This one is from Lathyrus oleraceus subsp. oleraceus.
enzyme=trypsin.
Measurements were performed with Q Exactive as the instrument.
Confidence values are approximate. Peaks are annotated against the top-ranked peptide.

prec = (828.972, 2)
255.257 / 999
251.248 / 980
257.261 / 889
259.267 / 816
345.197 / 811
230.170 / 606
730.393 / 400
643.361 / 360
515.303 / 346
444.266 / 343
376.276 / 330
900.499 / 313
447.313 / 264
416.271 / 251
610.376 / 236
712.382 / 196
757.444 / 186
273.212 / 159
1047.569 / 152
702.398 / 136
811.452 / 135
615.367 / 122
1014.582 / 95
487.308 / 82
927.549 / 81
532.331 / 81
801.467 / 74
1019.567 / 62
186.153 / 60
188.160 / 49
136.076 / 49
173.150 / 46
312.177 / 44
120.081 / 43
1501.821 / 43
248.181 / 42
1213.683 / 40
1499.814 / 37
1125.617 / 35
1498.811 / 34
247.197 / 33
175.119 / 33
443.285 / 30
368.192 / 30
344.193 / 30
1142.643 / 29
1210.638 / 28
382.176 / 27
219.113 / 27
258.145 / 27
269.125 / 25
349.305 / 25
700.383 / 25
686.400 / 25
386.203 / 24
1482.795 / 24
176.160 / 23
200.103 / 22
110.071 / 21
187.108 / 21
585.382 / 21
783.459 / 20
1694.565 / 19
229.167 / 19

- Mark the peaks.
  376.28 y1; 447.31 y2; 610.38 y3; 757.44 y4; 927.55 y6; 1014.58 y7; 1142.64 y8; 1213.68 y9; 345.20 b1; 444.27 b2; 515.30 b3; 643.36 b4; 730.39 b5; 900.50 b7; 1047.57 b8; 1210.64 b9; 1125.62 y8-17; 712.38 b5-18; 811.45 b6-18; 416.27 a2; 487.31 a3; 615.37 a4; 702.40 a5; 1019.57 a8; 187.11 SV internal; 200.10 AQ internal; 219.11 AF internal; 258.15 SVA internal; 382.18 AFY internal; 386.20 VAQS internal; 120.08 immonium F; 136.08 immonium Y; 230.17 tag ion

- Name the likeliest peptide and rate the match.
  (tmt)-DVAQSVAFYAK(tmt) (99%)

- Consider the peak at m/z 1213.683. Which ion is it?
  mz=1213.683; ion=y9; description=the last 9 residues (AQSVAFYAK), charge 1+

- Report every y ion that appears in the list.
  y1, y2, y3, y4, y6, y7, y8 and y9.

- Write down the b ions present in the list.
  b1, b2, b3, b4, b5, b7, b8 and b9.

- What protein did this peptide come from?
  VOC domain-containing protein (KIW84_075951, A0A9D4VV01, Pisum sativum), residues 19 to 29.